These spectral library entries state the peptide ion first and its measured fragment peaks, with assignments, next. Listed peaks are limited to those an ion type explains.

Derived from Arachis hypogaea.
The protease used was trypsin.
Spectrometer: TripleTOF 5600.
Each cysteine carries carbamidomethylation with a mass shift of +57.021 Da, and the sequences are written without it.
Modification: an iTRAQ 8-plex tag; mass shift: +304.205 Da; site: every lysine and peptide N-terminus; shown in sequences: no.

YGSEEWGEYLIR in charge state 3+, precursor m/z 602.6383
MZ=136.075|INT=99 immonium Y
MZ=158.094|INT=22 y1-17
MZ=159.089|INT=100 immonium W
MZ=175.118|INT=95 y1
MZ=401.288|INT=22 y3
MZ=468.272|INT=35 b1
MZ=525.291|INT=21 b2
MZ=564.354|INT=29 y4
MZ=741.358|INT=29 b4
MZ=750.411|INT=47 y6
MZ=870.410|INT=32 b5
MZ=936.507|INT=20 y7
Assignment confidence: confident

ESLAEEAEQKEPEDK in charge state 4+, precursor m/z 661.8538
MZ=102.054|INT=24 immonium E
MZ=173.091|INT=18 int AE-28
MZ=201.086|INT=32 int AE
MZ=241.082|INT=13 int EE-18
MZ=259.092|INT=15 int EE
MZ=434.253|INT=81 b1
MZ=451.316|INT=90 y1
MZ=493.288|INT=16 a2
MZ=503.268|INT=50 b2-18
MZ=521.283|INT=86 b2
MZ=544.335|INT=15 int KE-18
MZ=562.347|INT=15 int KE
MZ=566.342|INT=31 y2
MZ=606.373|INT=27 a3
MZ=616.357|INT=43 b3-18
MZ=634.367|INT=96 b3
MZ=677.364|INT=22 y3-18
MZ=677.391|INT=22 y6^2
MZ=695.381|INT=20 y3
MZ=705.406|INT=100 b4
MZ=792.437|INT=99 y4
MZ=834.451|INT=85 b5
MZ=903.459|INT=11 y5-18
MZ=963.490|INT=29 b6
MZ=1034.525|INT=13 b7
MZ=1610.878|INT=11 y8
Assignment confidence: confident

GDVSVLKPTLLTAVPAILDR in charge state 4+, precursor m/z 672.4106
MZ=141.100|INT=11 int PA-28
MZ=158.090|INT=3 y1-17
MZ=169.095|INT=21 int PA
MZ=171.110|INT=3 int AV
MZ=175.117|INT=23 y1
MZ=181.095|INT=10 int PT-18
MZ=197.129|INT=4 int VP
MZ=199.105|INT=6 int PT
MZ=268.165|INT=4 int AVP
MZ=273.115|INT=4 y2-17
MZ=282.181|INT=10 int PAI
MZ=294.178|INT=7 y5^2
MZ=305.209|INT=8 tag ion
MZ=312.190|INT=5 int PTL
MZ=362.228|INT=5 b1
MZ=386.207|INT=5 y3-17
MZ=403.225|INT=5 y3
MZ=477.256|INT=34 b2
MZ=516.313|INT=8 y4
MZ=576.325|INT=12 b3
MZ=587.345|INT=12 y5
MZ=645.353|INT=16 b4-18
MZ=663.359|INT=20 b4
MZ=667.379|INT=3 y6-17
MZ=684.403|INT=100 y6
MZ=744.415|INT=8 b5-18
MZ=753.456|INT=4 b9^2
MZ=762.424|INT=14 b5
MZ=783.466|INT=6 y7
MZ=809.998|INT=4 b10^2
MZ=854.515|INT=6 y8
MZ=875.513|INT=6 b6
MZ=955.540|INT=6 y9
MZ=1279.804|INT=5 a7
MZ=1307.808|INT=45 b7
MZ=1487.920|INT=3 b9-18
MZ=1815.119|INT=5 b12-18
MZ=1886.133|INT=3 b13-18
Assignment confidence: confident

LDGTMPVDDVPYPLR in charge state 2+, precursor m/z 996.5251
MZ=136.073|INT=2 immonium Y
MZ=175.115|INT=4 y1
MZ=368.231|INT=4 y3-17
MZ=385.259|INT=4 y3
MZ=390.297|INT=3 a1
MZ=418.294|INT=9 b1
MZ=427.182|INT=2 int PVDD
MZ=533.316|INT=13 b2
MZ=590.347|INT=3 b3
MZ=645.361|INT=6 y5
MZ=673.378|INT=2 b4-18
MZ=744.448|INT=12 y6
MZ=822.431|INT=4 b5
MZ=859.459|INT=5 y7
MZ=987.519|INT=5 prec-18^2
MZ=1133.594|INT=4 b8
MZ=1170.600|INT=4 y10
MZ=1248.590|INT=6 b9
MZ=1301.631|INT=4 y11
MZ=1459.723|INT=4 y13
MZ=1992.039|INT=100 prec
Assignment confidence: confident